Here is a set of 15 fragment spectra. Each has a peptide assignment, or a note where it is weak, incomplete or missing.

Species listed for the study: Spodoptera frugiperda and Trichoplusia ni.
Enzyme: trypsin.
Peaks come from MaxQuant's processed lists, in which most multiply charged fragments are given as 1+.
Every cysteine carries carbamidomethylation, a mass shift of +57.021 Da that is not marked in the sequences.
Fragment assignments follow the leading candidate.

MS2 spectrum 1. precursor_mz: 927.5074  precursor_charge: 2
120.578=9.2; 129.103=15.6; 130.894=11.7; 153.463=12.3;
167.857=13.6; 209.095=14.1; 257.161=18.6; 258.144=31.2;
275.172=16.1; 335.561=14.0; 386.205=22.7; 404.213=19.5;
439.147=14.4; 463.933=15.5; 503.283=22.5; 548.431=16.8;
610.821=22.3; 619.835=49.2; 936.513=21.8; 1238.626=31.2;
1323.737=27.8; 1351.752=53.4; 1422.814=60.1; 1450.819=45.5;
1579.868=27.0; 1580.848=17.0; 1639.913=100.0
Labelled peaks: 129.103 [y1-H2O], 257.161 [y2-H2O], 258.144 [y2-NH3], 275.172 [y2], 386.205 [y3-H2O], 404.213 [y3], 503.283 [y4], 610.821 [b12-H2O 2+], 619.835 [b12 2+], 936.513 [b9], 1238.626 [b12], 1323.737 [a13], 1351.752 [b13], 1422.814 [a14], 1450.819 [b14], 1579.868 [b15], 1639.913 [y15]
Likeliest peptide: VN(+0.98)GQRVPIASNTIVEQK
Posterior probability: 85%

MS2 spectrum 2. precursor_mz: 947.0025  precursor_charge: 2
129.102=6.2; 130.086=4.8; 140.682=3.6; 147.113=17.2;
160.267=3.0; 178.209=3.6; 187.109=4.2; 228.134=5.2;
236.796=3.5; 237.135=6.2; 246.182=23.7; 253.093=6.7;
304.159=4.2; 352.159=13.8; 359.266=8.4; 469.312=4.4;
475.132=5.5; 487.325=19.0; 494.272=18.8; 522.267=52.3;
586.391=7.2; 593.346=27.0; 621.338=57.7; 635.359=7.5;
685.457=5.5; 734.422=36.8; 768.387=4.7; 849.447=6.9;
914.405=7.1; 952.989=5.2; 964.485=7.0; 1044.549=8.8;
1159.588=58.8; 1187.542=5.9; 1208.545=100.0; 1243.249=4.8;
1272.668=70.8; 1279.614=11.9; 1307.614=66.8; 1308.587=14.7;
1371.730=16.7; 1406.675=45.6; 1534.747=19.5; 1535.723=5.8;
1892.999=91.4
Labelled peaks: 129.102 [a2], 130.086 [y1-NH3], 147.113 [y1], 228.134 [int VQ], 237.135 [int HV], 246.182 [y2], 253.093 [int DH], 352.159 [int DHV], 359.266 [y3], 469.312 [y4-H2O], 475.132 [int N(+0.98)DED], 487.325 [y4], 494.272 [a5], 522.267 [b5], 586.391 [y5], 593.346 [a6], 621.338 [b6], 685.457 [y6], 734.422 [b7], 849.447 [b8], 964.485 [b9], 1044.549 [y9], 1159.588 [y10], 1208.545 [b11], 1272.668 [y11], 1279.614 [a12], 1307.614 [b12], 1371.730 [y12], 1406.675 [b13], 1534.747 [b14], 1892.999 [precursor]
Likeliest peptide: VGIDHVLN(+0.98)DEDVVQIVK
Posterior probability: 99%

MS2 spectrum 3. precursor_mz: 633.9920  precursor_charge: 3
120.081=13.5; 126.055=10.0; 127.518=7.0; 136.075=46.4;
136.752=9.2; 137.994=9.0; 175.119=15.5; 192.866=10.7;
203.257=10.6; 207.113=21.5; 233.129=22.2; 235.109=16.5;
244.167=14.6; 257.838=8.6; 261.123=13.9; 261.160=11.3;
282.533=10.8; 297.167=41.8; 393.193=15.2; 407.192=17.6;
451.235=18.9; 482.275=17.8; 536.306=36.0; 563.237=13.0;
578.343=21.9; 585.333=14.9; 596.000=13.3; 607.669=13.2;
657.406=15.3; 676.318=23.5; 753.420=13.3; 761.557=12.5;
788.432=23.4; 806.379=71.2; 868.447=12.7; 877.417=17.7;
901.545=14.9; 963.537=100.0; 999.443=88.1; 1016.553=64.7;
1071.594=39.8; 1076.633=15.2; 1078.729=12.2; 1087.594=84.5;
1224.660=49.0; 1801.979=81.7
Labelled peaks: 175.119 [y1], 233.129 [b5-H3PO4 2+], 297.167 [b3-H3PO4], 407.192 [b7 2+], 451.235 [b9-H3PO4 2+], 563.237 [b5], 578.343 [b6-H3PO4], 657.406 [y5], 676.318 [b6], 753.420 [y13 2+], 901.545 [y7], 999.443 [b9], 1016.553 [y8], 1087.594 [y9], 1224.660 [y10]
Likeliest peptide: RAS(+79.97)PALHADLMQQLLR
Posterior probability: 98%

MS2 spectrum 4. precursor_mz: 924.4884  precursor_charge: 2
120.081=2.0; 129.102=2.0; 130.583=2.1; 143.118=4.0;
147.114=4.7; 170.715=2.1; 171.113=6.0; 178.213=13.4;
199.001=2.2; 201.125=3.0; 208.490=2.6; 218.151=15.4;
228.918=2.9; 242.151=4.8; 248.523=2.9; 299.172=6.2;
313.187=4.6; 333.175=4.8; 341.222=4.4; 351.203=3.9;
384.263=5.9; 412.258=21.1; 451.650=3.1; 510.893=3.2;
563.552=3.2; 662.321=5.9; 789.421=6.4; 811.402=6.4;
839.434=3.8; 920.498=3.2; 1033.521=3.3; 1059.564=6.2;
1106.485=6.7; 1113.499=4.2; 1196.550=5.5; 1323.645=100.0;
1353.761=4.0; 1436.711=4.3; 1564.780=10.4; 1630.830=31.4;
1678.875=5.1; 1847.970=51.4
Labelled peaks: no ion series assigned
Likeliest peptide: no reliable match

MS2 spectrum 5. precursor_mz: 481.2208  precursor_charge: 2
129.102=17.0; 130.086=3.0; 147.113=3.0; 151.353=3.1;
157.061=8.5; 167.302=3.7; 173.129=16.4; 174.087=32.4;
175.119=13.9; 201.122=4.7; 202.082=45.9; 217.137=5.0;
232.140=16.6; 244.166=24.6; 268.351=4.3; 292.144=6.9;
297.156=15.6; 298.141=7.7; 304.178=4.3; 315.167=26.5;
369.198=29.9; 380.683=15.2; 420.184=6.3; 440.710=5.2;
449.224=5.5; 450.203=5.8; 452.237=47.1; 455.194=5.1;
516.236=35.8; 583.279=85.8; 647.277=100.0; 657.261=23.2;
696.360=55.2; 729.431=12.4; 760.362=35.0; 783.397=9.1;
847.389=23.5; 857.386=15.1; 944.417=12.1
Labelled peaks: 173.129 [int SL-CO], 174.087 [a2], 175.119 [y1], 201.122 [int SL], 202.082 [b2], 232.140 [y2], 297.156 [b3-H2O], 298.141 [b3-NH3], 315.167 [b3], 369.198 [y3], 380.683 [y6 2+], 449.224 [precursor-CH4SO 2+], 452.237 [y4-CH4SO], 516.236 [y4], 583.279 [y5-CH4SO], 647.277 [y5], 696.360 [y6-CH4SO], 760.362 [y6], 783.397 [y7-CH4SO], 847.389 [y7]
Likeliest peptide: NSLMM(+15.99)HGR
Posterior probability: 98%

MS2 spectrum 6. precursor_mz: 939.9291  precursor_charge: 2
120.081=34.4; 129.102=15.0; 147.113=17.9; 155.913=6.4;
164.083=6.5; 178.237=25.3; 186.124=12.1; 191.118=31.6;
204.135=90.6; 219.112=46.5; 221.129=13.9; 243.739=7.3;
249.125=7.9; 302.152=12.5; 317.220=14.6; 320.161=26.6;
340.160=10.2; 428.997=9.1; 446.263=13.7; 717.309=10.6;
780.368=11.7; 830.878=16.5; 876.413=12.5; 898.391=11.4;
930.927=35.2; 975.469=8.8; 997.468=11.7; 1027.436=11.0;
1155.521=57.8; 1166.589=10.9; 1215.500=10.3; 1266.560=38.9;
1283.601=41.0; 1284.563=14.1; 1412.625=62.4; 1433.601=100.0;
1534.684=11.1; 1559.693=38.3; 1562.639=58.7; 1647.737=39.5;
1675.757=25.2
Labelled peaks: 120.081 [imm. F], 129.102 [y1-H2O], 147.113 [y1], 186.124 [y2-H2O], 191.118 [a2], 204.135 [y2], 219.112 [b2], 221.129 [int TF-CO], 249.125 [int TF], 302.152 [b3-H2O], 317.220 [y3], 320.161 [b3], 446.263 [y4], 780.368 [y13 2+], 830.878 [y14 2+], 898.391 [y7], 930.927 [precursor-H2O 2+], 997.468 [y8], 1155.521 [y10], 1266.560 [y11-NH3], 1283.601 [y11], 1412.625 [y12], 1433.601 [b12], 1559.693 [y13], 1562.639 [b13], 1647.737 [a14], 1675.757 [b14]
Likeliest peptide: FATFEQGTVWEDELGK with a sodium ion in place of a proton (+21.982 Da) (unlocalised)
Posterior probability: 90%

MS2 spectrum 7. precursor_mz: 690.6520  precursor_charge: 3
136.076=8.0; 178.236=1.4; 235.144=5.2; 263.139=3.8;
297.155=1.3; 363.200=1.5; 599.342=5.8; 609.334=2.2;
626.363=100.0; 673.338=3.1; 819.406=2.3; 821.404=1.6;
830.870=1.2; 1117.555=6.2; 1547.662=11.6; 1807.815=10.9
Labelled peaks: 136.076 [imm. Y], 235.144 [a2], 263.139 [b2], 363.200 [y3], 830.870 [y15 2+], 1547.662 [y14], 1807.815 [y16]
Likeliest peptide: YVFLPYDNASVATEDTSR and a sodium ion in place of a proton (+21.982 Da), position not fixed by the fragments
Posterior probability: 40%

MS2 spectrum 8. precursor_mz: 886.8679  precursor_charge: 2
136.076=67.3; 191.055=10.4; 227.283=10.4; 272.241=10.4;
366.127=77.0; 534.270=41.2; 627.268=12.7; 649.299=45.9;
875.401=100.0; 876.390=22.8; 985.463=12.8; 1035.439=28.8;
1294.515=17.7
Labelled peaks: 136.076 [imm. Y], 366.127 [b3], 534.270 [y4], 649.299 [y5], 875.401 [y7], 1035.439 [y8], 1294.515 [y10]
Likeliest peptide: SDYLMQCPEN(+0.98)NCIK
Posterior probability: 80%
Other candidates: SDYLMQCPENN(+0.98)CIK - 5%
Same sequence; the site is what is uncertain.

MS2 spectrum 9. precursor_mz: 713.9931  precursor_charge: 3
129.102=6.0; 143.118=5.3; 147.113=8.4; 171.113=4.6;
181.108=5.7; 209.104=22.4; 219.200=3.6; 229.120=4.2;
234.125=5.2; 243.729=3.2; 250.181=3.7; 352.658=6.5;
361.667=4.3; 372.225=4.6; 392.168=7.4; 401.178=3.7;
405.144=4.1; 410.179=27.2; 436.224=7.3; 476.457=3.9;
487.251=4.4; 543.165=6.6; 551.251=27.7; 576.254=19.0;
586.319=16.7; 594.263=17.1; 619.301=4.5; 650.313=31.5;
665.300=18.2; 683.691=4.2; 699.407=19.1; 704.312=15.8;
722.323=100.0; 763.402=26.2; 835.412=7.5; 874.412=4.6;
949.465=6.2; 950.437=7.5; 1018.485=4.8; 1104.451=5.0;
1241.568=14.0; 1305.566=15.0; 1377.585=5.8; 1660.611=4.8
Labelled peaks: 129.102 [y1-H2O], 143.118 [int GI-CO], 147.113 [y1], 171.113 [int GI], 181.108 [a2], 209.104 [b2], 229.120 [int ID], 352.658 [b9-H2O 2+], 361.667 [b9 2+], 372.225 [y4-CH4SO], 392.168 [b5-H2O], 405.144 [int DM(+15.99)AA], 410.179 [b5], 436.224 [y4], 487.251 [y5-CH4SO], 551.251 [y5], 576.254 [b7-H2O], 586.319 [y6-CH4SO], 594.263 [b7], 650.313 [y6], 665.300 [b8], 699.407 [y7-CH4SO], 704.312 [b9-H2O], 722.323 [b9], 763.402 [y7], 835.412 [b10], 949.465 [y9], 950.437 [b11], 1018.485 [y10], 1241.568 [y13-CH4SO], 1305.566 [y13], 1377.585 [b16]
Likeliest peptide: HAGGSPSAGIDGDS(-18.01)GEIVDM(+15.99)AAK
Posterior probability: 70%
Other candidates: HAGGSPSAGIDGD(-18.01)SGEIVDM(+15.99)AAK - 15%
Same sequence; the site is what is uncertain.

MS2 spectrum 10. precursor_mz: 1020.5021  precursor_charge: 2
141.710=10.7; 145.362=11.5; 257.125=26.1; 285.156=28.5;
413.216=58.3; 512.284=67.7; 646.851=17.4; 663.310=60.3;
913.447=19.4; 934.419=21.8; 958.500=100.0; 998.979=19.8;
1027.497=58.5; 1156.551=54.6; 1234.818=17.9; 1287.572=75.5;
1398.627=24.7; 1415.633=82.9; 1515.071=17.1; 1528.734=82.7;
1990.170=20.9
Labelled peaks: 257.125 [int QQ], 285.156 [b2], 413.216 [b3], 512.284 [b4], 663.310 [y6], 913.447 [y8], 1027.497 [y9], 1156.551 [y10], 1287.572 [y11], 1398.627 [y12-NH3], 1415.633 [y12], 1528.734 [y13]
Likeliest peptide: (+43.01)-LQQVLQMENHISSQADR
Posterior probability: 85%

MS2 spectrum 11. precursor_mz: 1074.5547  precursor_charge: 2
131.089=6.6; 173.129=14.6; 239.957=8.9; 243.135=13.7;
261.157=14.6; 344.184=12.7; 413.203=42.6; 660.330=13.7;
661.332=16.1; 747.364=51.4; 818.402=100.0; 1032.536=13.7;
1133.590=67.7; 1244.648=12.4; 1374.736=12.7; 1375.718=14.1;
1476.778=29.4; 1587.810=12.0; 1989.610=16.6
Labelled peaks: 173.129 [a2], 243.135 [int EL], 261.157 [y2], 344.184 [int LTE], 413.203 [b4-H2O], 660.330 [y6], 747.364 [y7], 818.402 [y8], 1032.536 [y10], 1133.590 [y11], 1374.736 [y13], 1587.810 [y15-NH3]
Likeliest peptide: SLTELETLQTTIASGVQN(+0.98)NK
Posterior probability: 85%

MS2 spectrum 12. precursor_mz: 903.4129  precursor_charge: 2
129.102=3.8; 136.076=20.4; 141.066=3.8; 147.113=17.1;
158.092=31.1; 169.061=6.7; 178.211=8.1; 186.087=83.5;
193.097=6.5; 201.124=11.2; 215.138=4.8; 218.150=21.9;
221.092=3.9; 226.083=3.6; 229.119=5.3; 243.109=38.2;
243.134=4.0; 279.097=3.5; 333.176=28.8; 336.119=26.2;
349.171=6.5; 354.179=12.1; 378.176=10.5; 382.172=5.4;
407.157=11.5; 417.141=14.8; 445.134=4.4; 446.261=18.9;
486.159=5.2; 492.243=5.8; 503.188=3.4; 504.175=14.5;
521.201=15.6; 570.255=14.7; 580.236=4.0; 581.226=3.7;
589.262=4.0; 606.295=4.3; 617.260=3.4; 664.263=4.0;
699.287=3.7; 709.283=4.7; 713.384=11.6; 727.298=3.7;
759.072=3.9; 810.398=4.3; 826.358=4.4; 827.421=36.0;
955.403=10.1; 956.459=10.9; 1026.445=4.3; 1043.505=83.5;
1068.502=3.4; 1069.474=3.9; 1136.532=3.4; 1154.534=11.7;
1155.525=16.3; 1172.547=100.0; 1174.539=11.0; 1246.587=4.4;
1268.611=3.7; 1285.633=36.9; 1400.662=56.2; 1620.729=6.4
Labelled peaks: 129.102 [y1-H2O], 136.076 [imm. Y], 147.113 [y1], 158.092 [a2], 169.061 [b2-NH3], 186.087 [b2], 193.097 [int GY-CO], 201.124 [y2-NH3], 215.138 [int IE-CO], 218.150 [y2], 221.092 [int GY], 226.083 [b3-NH3], 229.119 [int DI], 243.109 [b3], 243.134 [int IE], 279.097 [int YD], 333.176 [y3], 336.119 [int GYD], 382.172 [int NN(-17.03)GI], 407.157 [int AGYD], 446.261 [y4], 503.188 [b5-H2O], 504.175 [b5-NH3], 521.201 [b5], 617.260 [b6-NH3], 713.384 [y7], 810.398 [y8-NH3], 827.421 [y8], 956.459 [y9], 1043.505 [y10], 1154.534 [y11-H2O], 1155.525 [y11-NH3], 1172.547 [y11], 1268.611 [y12-NH3], 1285.633 [y12], 1400.662 [y13], 1620.729 [y15]
Likeliest peptide: NAGYDIESENN(-17.03)GIIDAK
Posterior probability: 60%
Other candidates: NAGYDIESEN(-17.03)NGIIDAK - 10%
Same sequence; the site is what is uncertain.

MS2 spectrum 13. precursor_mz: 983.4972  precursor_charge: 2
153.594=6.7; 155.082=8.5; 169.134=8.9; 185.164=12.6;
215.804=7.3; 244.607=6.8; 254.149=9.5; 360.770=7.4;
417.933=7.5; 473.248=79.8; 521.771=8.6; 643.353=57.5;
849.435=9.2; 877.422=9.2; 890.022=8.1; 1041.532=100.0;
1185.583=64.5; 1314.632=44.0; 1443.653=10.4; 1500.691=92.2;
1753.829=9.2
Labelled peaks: 155.082 [int GP], 185.164 [a2], 254.149 [int GPV], 473.248 [y4], 643.353 [y6], 877.422 [y18 2+], 1041.532 [y10], 1185.583 [y12], 1314.632 [y13], 1443.653 [y14], 1500.691 [y15], 1753.829 [y18]
Likeliest peptide: VIGPVGEEGSP(+15.99)GLDGIP(+15.99)GQR
Posterior probability: 35%

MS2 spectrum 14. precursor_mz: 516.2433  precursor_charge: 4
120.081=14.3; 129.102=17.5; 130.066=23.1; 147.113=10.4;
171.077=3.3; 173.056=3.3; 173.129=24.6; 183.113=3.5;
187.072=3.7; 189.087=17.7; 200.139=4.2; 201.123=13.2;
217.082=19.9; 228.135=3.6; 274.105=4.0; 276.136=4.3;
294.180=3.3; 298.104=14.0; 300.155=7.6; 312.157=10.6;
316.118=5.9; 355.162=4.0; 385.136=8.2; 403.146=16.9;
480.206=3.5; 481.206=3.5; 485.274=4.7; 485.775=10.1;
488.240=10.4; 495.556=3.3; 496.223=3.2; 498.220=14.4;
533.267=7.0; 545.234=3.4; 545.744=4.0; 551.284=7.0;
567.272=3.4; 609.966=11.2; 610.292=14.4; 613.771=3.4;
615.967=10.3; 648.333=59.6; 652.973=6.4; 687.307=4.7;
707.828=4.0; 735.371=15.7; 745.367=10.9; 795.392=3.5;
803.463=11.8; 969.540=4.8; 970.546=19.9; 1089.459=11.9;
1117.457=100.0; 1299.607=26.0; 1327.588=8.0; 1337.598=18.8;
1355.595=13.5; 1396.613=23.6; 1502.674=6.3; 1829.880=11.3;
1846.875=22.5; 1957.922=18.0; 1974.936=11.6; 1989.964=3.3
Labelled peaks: 120.081 [imm. F], 129.102 [y1-H2O], 147.113 [y1], 173.129 [int LS-CO], 183.113 [int LS-H2O], 189.087 [a2], 200.139 [int IN-CO], 201.123 [int LS], 217.082 [b2], 228.135 [int IN], 276.136 [int QF], 294.180 [y2], 355.162 [int PEQ], 533.267 [y4-H2O], 551.284 [y4], 615.967 [y15 3+], 648.333 [y5], 707.828 [b12 2+], 735.371 [y6], 1089.459 [a9], 1117.457 [b9], 1299.607 [a11], 1327.588 [b11], 1396.613 [b12-H2O], 1957.922 [y16-NH3], 1974.936 [y16]
Likeliest peptide: SEEQHINLQPLSPEQFK and a calcium ion in place of two protons (+37.947 Da), position not fixed by the fragments
Posterior probability: 90%

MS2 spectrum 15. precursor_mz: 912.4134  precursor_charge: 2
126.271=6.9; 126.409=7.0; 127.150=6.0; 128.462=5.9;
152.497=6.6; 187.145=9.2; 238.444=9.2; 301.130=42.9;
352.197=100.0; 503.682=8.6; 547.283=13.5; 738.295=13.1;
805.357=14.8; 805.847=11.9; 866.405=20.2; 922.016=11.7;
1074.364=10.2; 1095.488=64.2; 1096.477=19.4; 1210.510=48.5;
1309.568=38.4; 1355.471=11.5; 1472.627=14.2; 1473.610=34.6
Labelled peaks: 187.145 [a2], 301.130 [int HY], 352.197 [b3], 547.283 [y4], 805.357 [y14 2+], 866.405 [y7], 1095.488 [y10], 1210.510 [y11], 1309.568 [y12], 1472.627 [y13]
Likeliest peptide: TIHYVDGGDFGN(+0.98)REDK
Posterior probability: 90%